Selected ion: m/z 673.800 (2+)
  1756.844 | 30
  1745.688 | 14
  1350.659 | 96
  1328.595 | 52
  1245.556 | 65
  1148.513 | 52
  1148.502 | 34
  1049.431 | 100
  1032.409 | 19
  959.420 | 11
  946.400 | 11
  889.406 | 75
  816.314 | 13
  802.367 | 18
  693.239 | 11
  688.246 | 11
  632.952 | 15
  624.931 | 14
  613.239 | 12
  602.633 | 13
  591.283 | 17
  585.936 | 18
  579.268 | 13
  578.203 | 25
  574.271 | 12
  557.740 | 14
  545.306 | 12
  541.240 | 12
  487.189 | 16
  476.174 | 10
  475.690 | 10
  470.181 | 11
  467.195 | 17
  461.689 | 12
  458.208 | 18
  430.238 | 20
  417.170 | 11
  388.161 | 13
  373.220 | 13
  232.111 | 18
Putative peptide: TPVC[+57.0215]SEDQGPTR, 0.90
PTMs: carbamidomethylation on C4 | Molecular formula: C53H87N17O22S | Cleavages seen: 7 of 11 | Order taken from the database: E6-Q8, P10-R12
Peaks accounted for: 373.220 = y3, 430.238 = y4, 802.367 = y7, 889.406 = y8, 1049.431 = y9, 1148.502 = y10, 1245.556 = y11, 458.208 = b4, 1032.409 = y9-17

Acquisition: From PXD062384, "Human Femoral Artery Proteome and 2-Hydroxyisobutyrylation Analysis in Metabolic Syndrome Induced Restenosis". Organism of origin: Homo sapiens. Tissue ground in liquid nitrogen, lysed in Triton X-100 buffer with protease inhibitors, acetone precipitated, trypsin digested, reduced and alkylated, desalted on Strata X SPE; Khib peptide enrichment for the modification analysis; timsTOF Pro LC-MS/MS. Proteins were proteolysed with trypsin. The instrument in this experiment was timsTOF Pro. Peaks come from MaxQuant's processed lists, in which most multiply charged fragments are given as 1+.